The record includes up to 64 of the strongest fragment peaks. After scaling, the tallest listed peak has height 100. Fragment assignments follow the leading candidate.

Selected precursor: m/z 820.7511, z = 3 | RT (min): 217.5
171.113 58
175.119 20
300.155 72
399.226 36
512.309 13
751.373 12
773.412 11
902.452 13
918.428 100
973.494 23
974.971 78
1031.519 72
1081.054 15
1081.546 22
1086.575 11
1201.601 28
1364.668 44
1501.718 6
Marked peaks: {"175.12": "y1 +R", "773.41": "y6", "902.45": "y7 +E", "973.49": "y8 +A", "1086.58": "y9 +L", "1201.60": "y10 +D", "1364.67": "y11 +Y", "1501.72": "y12 +H", "751.37": "y12^2", "918.43": "y15^2 +GNY", "974.97": "y16^2 +I", "1031.52": "y17^2 +L", "1081.05": "y18^2 +V", "171.11": "b2 +GL", "300.16": "b3 +E", "399.23": "b4 +V", "512.31": "b5 +L", "1081.55": "y18^2 M+1"}
Best hit: GLEVLIGNYHYDLAEEENLIR, leaning, 70% or GLEVLIGNYHYDIAEEENLIR, doubtful, 30%
Mass alone cannot separate the I and L versions.

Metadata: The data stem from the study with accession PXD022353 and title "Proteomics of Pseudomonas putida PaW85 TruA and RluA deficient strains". The sample derives from Pseudomonas putida KT2440. Proteolysis: trypsin. Data were collected on LTQ Orbitrap XL.